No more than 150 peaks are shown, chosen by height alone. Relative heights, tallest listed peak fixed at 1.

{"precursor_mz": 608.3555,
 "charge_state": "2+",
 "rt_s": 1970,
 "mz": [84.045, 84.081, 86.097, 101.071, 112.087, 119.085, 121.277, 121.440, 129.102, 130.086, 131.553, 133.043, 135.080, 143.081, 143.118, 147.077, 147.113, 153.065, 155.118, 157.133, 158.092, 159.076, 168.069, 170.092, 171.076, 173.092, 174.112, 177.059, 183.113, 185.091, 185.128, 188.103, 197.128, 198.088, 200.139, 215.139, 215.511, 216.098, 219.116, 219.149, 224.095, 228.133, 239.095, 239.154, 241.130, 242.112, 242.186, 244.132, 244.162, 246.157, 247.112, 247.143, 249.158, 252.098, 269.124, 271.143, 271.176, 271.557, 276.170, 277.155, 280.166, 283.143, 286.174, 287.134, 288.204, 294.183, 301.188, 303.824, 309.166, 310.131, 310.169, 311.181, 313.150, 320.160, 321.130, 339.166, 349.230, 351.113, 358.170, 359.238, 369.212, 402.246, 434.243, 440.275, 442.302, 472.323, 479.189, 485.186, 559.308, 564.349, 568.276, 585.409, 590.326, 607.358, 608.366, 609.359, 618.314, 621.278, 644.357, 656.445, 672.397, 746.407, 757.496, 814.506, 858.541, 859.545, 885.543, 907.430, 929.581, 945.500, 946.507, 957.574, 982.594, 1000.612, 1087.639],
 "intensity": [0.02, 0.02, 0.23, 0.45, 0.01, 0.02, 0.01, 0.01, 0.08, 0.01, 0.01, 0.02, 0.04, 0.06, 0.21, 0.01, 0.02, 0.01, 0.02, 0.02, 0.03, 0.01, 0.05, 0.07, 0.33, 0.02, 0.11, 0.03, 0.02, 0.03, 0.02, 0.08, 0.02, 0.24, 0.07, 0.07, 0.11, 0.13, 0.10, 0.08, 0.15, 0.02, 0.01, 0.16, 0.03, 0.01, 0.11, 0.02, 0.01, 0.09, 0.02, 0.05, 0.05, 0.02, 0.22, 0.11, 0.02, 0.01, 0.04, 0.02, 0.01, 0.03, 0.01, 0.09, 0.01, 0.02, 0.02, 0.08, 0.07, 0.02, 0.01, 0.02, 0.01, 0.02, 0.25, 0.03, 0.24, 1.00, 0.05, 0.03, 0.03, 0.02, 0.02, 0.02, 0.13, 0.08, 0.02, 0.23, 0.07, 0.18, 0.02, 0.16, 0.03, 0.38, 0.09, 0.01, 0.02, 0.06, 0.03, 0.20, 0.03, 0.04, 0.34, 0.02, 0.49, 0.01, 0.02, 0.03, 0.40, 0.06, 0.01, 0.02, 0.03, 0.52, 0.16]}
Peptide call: (cam)-ASAATTAILIAR 80%
Observed mass: 1214.696 Da
Assigned peaks: 1000.61 y10; 858.54 y8; 101.07 a1; 929.58 y9; 757.50 y7; 198.09 b2-H2O; 86.10 immonium L/I; 269.12 b3-H2O; 656.45 y6; 585.41 y5; 1087.64 y11; 216.10 b2; 246.16 y2; 287.13 b3; 472.32 y4; 188.10 a2; 143.08 int AA; 358.17 b4; 158.09 y1-NH3; 359.24 y3; 982.59 y10-H2O; 185.13 int AI; 157.13 int AI-CO; 173.09 int AT; 159.08 int SA; 286.17 int TAI; 112.09 immonium R-NH3; 859.55 y8 isotope

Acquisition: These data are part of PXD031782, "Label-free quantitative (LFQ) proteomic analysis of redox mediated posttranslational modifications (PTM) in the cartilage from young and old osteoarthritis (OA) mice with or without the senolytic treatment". The sample material stems from Mus musculus. The study asks whether intra-articular senolytic treatment (UBX0101, a p53/MDM2 interaction inhibitor) changes oxidative post-translational modifications (advanced glycation and lipoxidation end products) and protein abundance in knee joint cartilage of young and aged mice with surgically induced osteoarthritis. Young (10 week) and aged (19 month) male mice received anterior cruciate ligament transection and then vehicle or UBX0101 injections, and cartilage proteins were analysed by label-free proteomics. The sample: strain: C57BL/6; material: knee joint cartilage; health: osteoarthritis (anterior cruciate ligament transection). The proteins had been digested by trypsin. Spectrometer: Q Exactive HF.